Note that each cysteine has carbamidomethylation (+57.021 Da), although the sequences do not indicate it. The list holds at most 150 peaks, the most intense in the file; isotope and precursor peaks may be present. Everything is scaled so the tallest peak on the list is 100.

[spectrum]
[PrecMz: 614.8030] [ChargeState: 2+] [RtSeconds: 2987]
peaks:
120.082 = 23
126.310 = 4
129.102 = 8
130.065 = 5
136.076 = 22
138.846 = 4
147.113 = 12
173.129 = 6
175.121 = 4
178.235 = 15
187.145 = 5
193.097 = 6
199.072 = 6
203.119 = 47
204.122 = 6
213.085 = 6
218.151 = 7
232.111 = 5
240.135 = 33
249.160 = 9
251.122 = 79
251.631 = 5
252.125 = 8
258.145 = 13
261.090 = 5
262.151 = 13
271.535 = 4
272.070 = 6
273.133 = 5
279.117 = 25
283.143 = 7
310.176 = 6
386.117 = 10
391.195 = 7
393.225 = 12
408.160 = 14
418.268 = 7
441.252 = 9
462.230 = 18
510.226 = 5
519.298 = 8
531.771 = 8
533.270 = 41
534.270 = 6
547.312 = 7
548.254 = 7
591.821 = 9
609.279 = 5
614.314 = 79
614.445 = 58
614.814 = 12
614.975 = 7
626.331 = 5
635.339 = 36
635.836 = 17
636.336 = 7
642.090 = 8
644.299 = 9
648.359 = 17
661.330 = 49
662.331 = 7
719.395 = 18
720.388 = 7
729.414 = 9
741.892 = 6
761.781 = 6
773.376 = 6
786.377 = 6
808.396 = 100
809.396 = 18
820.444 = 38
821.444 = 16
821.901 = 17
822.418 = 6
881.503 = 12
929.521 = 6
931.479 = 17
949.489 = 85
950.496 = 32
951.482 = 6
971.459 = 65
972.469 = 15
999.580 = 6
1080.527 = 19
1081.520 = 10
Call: GSLYFQAAESR
Probability correct: 0.99
Modified residues: none
Chemical formula: C54H81N15O18
Precursor error: +2.5 ppm
Share of listed intensity explained: 31%
Cleavages seen: 8 of 10
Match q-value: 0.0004
Neutral mass: 1227.591 Da
Order taken from the database: G1-L3
Peak assignments: 175.121 = y1; 262.151 = y2; 391.195 = y3; 462.230 = y4; 533.270 = y5; 661.330 = y6; 808.396 = y7; 971.459 = y8; 258.145 = b3; 644.299 = y6-NH3; 240.135 = b3-H2O; 120.082 = immonium F; 136.076 = immonium Y; 534.270 = y5 iso1; 662.331 = y6 iso1; 809.396 = y7 iso1; 972.469 = y8 iso1

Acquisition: The digest was prepared with trypsin. MS/MS on Orbitrap Fusion Lumos, fragmentation by HCD.